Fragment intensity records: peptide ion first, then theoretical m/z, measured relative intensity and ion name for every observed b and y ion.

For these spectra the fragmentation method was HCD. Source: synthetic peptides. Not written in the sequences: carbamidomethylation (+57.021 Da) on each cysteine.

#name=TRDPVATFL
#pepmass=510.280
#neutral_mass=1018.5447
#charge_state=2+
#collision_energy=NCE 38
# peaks
#1 132.102 [478] <y1>
#2 235.622 [30] <b4²⁺>
#3 258.156 [176] <b2>
#4 279.170 [745] <y2>
#5 285.156 [37] <b5²⁺>
#6 320.674 [15] <b6²⁺>
#7 371.198 [35] <b7²⁺>
#8 373.183 [971] <b3>
#9 470.236 [359] <b4>
#10 569.304 [803] <b5>
#11 640.341 [999] <b6>
#12 741.389 [939] <b7>
#13 888.457 [187] <b8>
//

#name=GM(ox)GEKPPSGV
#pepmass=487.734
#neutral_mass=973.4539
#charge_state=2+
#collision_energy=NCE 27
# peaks
#1 205.064 [355] <b2>
#2 262.086 [52] <b3>
#3 391.128 [54] <b4>
#4 456.245 [462] <y5>
#5 459.223 [44] <y9²⁺>
#6 584.340 [153] <y6>
#7 713.383 [77] <y7>
#8 770.404 [999] <y8>
//

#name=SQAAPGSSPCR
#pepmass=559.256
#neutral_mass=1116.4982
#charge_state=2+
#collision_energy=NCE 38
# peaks
#1 175.119 [100] <y1>
#2 216.098 [498] <b2>
#3 287.135 [519] <b3>
#4 380.674 [71] <y7²⁺>
#5 432.202 [72] <y3>
#6 519.234 [57] <y4>
#7 663.288 [110] <y6>
#8 760.341 [999] <y7>
#9 831.378 [132] <y8>
#10 902.415 [235] <y9>
//

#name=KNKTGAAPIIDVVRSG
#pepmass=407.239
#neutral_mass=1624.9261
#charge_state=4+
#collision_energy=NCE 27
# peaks
#1 163.071 [20] <y2>
#2 209.624 [14] <y4²⁺>
#3 243.145 [12] <b2>
#4 259.158 [48] <y5²⁺>
#5 316.672 [12] <y6²⁺>
#6 319.172 [177] <y3>
#7 336.195 [127] <b7²⁺>
#8 373.214 [11] <y7²⁺>
#9 384.722 [750] <b8²⁺>
#10 418.241 [770] <y4>
#11 441.264 [978] <b9²⁺>
#12 472.288 [11] <b4>
#13 497.806 [77] <b10²⁺>
#14 517.309 [455] <y5>
#15 555.319 [234] <b11²⁺>
#16 600.346 [41] <b6>
#17 604.854 [10] <b12²⁺>
#18 632.336 [999] <y6>
#19 671.383 [190] <b7>
#20 745.420 [79] <y7>
#21 881.520 [60] <b9>
//

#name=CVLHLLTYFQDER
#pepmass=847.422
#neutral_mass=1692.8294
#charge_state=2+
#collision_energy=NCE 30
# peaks
#1 175.119 [129] <y1>
#2 260.106 [358] <b2>
#3 304.162 [534] <y2>
#4 373.190 [126] <b3>
#5 419.188 [43] <y3>
#6 510.249 [435] <b4>
#7 547.247 [56] <y4>
#8 623.333 [438] <b5>
#9 661.330 [411] <y10²⁺>
#10 694.315 [133] <y5>
#11 717.872 [227] <y11²⁺>
#12 736.417 [201] <b6>
#13 837.465 [74] <b7>
#14 857.379 [220] <y6>
#15 958.427 [592] <y7>
#16 1000.528 [25] <b8>
#17 1071.510 [999] <y8>
#18 1147.597 [62] <b9>
#19 1184.595 [740] <y9>
#20 1321.654 [335] <y10>
#21 1390.682 [124] <b11>
#22 1434.738 [141] <y11>
//

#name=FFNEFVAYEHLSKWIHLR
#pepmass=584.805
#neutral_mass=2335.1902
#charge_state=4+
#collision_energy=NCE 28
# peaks
#1 175.119 [59] <y1>
#2 213.135 [27] <y3²⁺>
#3 288.203 [31] <y2>
#4 295.144 [462] <b2>
#5 362.716 [62] <y5²⁺>
#6 397.237 [43] <y9³⁺>
#7 409.187 [108] <b3>
#8 425.262 [145] <y3>
#9 440.251 [22] <y10³⁺>
#10 470.280 [64] <y7²⁺>
#11 494.605 [78] <y11³⁺>
#12 518.284 [221] <y12³⁺>
#13 526.822 [63] <y8²⁺>
#14 538.230 [97] <b4>
#15 538.346 [97] <y4>
#16 551.307 [228] <y13³⁺>
#17 595.351 [183] <y9²⁺>
#18 600.330 [254] <y14³⁺>
#19 643.344 [147] <y15³⁺>
#20 659.873 [161] <y10²⁺>
#21 681.358 [599] <y16³⁺>
#22 724.425 [94] <y5>
#23 730.381 [190] <y17³⁺>
#24 741.404 [383] <y11²⁺>
#25 776.923 [999] <y12²⁺>
#26 826.457 [645] <y13²⁺>
#27 899.991 [629] <y14²⁺>
#28 939.552 [38] <y7>
#29 964.513 [138] <y15²⁺>
#30 1021.534 [30] <y16²⁺>
//

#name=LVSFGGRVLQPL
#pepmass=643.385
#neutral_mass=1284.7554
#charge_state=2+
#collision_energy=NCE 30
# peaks
#1 132.102 [37] <y1>
#2 213.160 [227] <b2>
#3 229.155 [999] <y2>
#4 300.192 [61] <b3>
#5 357.213 [12] <y3>
#6 359.206 [4] <b7²⁺>
#7 408.740 [5] <b8²⁺>
#8 420.259 [1] <y8²⁺>
#9 447.260 [5] <b4>
#10 465.282 [5] <b9²⁺>
#11 493.793 [2] <y9²⁺>
#12 504.282 [3] <b5>
#13 529.311 [8] <b10²⁺>
#14 537.309 [1] <y10²⁺>
#15 577.838 [7] <b11²⁺>
#16 717.404 [33] <b7>
#17 725.467 [4] <y6>
#18 782.488 [22] <y7>
#19 816.473 [21] <b8>
#20 839.510 [105] <y8>
#21 929.557 [75] <b9>
#22 986.578 [61] <y9>
#23 1057.615 [380] <b10>
#24 1073.610 [320] <y10>
#25 1172.679 [12] <y11>
//

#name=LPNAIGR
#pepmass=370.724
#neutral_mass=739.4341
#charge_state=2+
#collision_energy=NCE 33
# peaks
#1 175.119 [396] <y1>
#2 211.144 [170] <b2>
#3 232.140 [189] <y2>
#4 314.182 [560] <y6²⁺>
#5 345.224 [218] <y3>
#6 416.262 [979] <y4>
#7 530.305 [999] <y5>
#8 627.357 [402] <y6>
//

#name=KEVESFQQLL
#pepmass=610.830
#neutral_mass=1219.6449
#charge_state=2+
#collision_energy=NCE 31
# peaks
#1 132.102 [254] <y1>
#2 245.186 [360] <y2>
#3 258.145 [48] <b2>
#4 357.213 [213] <b3>
#5 360.682 [108] <b6²⁺>
#6 373.245 [35] <y3>
#7 424.711 [251] <b7²⁺>
#8 486.256 [215] <b4>
#9 488.740 [123] <b8²⁺>
#10 545.282 [61] <b9²⁺>
#11 573.288 [394] <b5>
#12 720.356 [684] <b6>
#13 848.415 [655] <b7>
#14 976.473 [999] <b8>
#15 1089.557 [123] <b9>
//

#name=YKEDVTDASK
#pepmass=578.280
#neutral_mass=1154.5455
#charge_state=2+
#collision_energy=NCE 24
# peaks
#1 147.113 [44] <y1>
#2 234.145 [43] <y2>
#3 292.166 [461] <b2>
#4 305.182 [148] <y3>
#5 420.209 [33] <y4>
#6 421.208 [117] <b3>
#7 461.711 [3] <b8²⁺>
#8 496.748 [386] <y9²⁺>
#9 505.227 [4] <b9²⁺>
#10 521.257 [104] <y5>
#11 536.235 [65] <b4>
#12 620.325 [88] <y6>
#13 635.304 [57] <b5>
#14 735.352 [222] <y7>
#15 736.351 [70] <b6>
#16 851.378 [96] <b7>
#17 864.395 [999] <y8>
#18 922.415 [27] <b8>
#19 992.490 [23] <y9>
#20 1009.447 [41] <b9>
//

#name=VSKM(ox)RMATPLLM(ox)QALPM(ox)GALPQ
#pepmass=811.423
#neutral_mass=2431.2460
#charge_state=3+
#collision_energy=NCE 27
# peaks
#1 147.076 [197] <y1>
#2 244.129 [999] <y2>
#3 357.213 [42] <y3>
#4 461.236 [7] <b8²⁺>
#5 566.304 [7] <b10²⁺>
#6 622.846 [6] <b11²⁺>
#7 696.364 [11] <b12²⁺>
#8 729.360 [41] <y7>
#9 760.393 [18] <b13²⁺>
#10 795.912 [48] <b14²⁺>
#11 842.444 [6] <y8>
#12 852.454 [134] <b15²⁺>
#13 900.980 [10] <b16²⁺>
#14 921.464 [24] <b8>
#15 974.498 [54] <b17²⁺>
#16 1003.009 [27] <b18²⁺>
#17 1038.527 [82] <b19²⁺>
#18 1095.069 [202] <b20²⁺>
#19 1131.601 [7] <b10>
#20 1244.685 [14] <b11>
#21 1519.779 [6] <b13>
#22 1590.816 [8] <b14>
#23 1703.901 [58] <b15>
//

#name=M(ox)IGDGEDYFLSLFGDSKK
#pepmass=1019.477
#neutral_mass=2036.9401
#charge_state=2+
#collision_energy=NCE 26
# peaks
#1 147.113 [62] <y1>
#2 261.127 [519] <b2>
#3 275.208 [56] <y2>
#4 318.148 [202] <b3>
#5 362.240 [388] <y3>
#6 433.175 [565] <b4>
#7 477.267 [101] <y4>
#8 490.197 [57] <b5>
#9 534.288 [651] <y5>
#10 619.239 [177] <b6>
#11 681.357 [694] <y6>
#12 734.266 [339] <b7>
#13 794.441 [333] <y7>
#14 803.393 [189] <y14²⁺>
#15 860.907 [44] <y15²⁺>
#16 881.473 [999] <y8>
#17 889.418 [758] <y16²⁺>
#18 897.329 [172] <b8>
#19 945.960 [122] <y17²⁺>
#20 994.557 [635] <y9>
#21 1044.398 [212] <b9>
#22 1141.625 [589] <y10>
#23 1157.482 [159] <b10>
#24 1244.514 [90] <b11>
#25 1304.688 [569] <y11>
#26 1357.598 [89] <b12>
#27 1419.715 [472] <y12>
#28 1504.667 [75] <b13>
#29 1548.758 [152] <y13>
#30 1605.780 [530] <y14>
#31 1676.715 [51] <b15>
#32 1720.807 [144] <y15>
#33 1777.828 [587] <y16>
#34 1890.912 [29] <y17>
//